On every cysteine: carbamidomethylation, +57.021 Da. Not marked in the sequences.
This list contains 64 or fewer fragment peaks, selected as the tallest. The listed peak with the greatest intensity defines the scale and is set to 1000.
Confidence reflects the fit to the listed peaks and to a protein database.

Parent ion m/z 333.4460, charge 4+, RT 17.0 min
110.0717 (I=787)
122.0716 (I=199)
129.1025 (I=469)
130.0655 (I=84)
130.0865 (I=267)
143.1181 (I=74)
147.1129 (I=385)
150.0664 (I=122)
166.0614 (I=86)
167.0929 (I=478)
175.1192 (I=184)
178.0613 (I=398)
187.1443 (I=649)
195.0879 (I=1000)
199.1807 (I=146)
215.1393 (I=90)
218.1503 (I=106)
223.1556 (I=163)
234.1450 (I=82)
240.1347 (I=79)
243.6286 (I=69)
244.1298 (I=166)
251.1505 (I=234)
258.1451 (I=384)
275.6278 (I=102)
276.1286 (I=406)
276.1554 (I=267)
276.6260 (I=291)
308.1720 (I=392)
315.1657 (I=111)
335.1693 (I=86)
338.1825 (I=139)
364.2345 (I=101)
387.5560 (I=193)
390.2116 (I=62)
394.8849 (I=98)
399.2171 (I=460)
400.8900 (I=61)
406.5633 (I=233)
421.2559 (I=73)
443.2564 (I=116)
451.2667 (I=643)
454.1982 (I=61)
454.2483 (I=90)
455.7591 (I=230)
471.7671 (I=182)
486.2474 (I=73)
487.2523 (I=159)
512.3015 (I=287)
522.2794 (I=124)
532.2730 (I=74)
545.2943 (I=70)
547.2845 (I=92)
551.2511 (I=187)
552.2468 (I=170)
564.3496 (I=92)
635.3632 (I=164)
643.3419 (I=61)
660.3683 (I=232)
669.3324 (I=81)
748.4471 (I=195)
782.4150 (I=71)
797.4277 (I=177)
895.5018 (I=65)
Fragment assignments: 147.1129 (y1); 276.1554 (y2); 547.2845 (y4); 660.3683 (y5); 797.4277 (y6); 399.2171 (y6(2+)); 455.7591 (y7(2+)); 512.3015 (y8(2+)); 387.5560 (y9(3+)); 406.5633 (y10(3+)); 308.1720 (b3); 421.2559 (b4); 129.1025 (y1-H2O); 130.0865 (y1-NH3); 258.1451 (y2-H2O); 643.3419 (y5-NH3); 390.2116 (y6-H2O(2+)); 143.1181 (a2); 364.2345 (internal HLL); 522.2794 (internal HIRD); 110.0717 (imm(H))
Candidate: LGHLLHIRDEK
Confidence: near certain, 99%
Alternative assignments: none
Mods: none; Calculated monoisotopic mass: 1329.7517 Da; Matched intensity: 40%; Bonds covered: 9 of 10; Protein's organism: Homo sapiens

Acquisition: Sample species: Homo sapiens. The sample: material: blood plasma; clinical group: obesity; extract: undepleted plasma digest. Protease used: trypsin. Peptides were fragmented with HCD.